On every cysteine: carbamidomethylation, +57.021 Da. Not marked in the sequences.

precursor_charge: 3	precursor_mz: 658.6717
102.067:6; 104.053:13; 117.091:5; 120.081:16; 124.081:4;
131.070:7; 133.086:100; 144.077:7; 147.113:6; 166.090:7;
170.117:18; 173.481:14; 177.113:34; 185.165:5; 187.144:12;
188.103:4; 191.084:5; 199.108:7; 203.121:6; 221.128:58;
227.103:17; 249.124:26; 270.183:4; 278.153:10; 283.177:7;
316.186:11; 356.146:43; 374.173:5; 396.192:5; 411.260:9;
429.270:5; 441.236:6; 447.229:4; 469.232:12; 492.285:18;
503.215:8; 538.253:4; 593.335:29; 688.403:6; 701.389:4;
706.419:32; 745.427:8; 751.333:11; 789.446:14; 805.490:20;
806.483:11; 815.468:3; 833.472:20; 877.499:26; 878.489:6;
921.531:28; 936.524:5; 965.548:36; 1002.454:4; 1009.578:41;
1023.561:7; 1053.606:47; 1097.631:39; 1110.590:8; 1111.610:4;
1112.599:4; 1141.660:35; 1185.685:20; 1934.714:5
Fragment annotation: 147.113 is y1 +K, 278.153 is y2 +M, 492.285 is y3 +K[hydroxyisobutyryl], 593.335 is y4 +T, 706.419 is y5 +L, 805.490 is y6 +V, 936.524 is y7 +M, 1023.561 is y8 +S, 1110.590 is y9 +S, 249.124 is b2 +TF, 396.192 is b3 +F, 751.333 is b6 +PEE, 688.403 is y5-H2O, 221.128 is a2, 356.146 is internal PEE, 374.173 is internal FPE, 411.260 is internal LTK[hydroxyisobutyryl]-H2O, 429.270 is internal LTK[hydroxyisobutyryl], 447.229 is internal TK[hydroxyisobutyryl]M, 469.232 is internal PEEI, 503.215 is internal FPEE, 104.053 is imm(M), 120.081 is imm(F)
Shortlist: {"TFFPEEISSMVLTK[hydroxyisobutyryl]MK": "good, 90%"}
Modified residues: hydroxyisobutyrylation on K14
Elemental formula: C90H144N18O27S2
Backbone bonds with an ion: 12 of 15
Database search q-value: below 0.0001
Neutral mass: 1972.993 Da

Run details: The sample was sourced from Mus musculus. Protein digestion was performed with trypsin. Acquisition: HCD on Q Exactive Plus.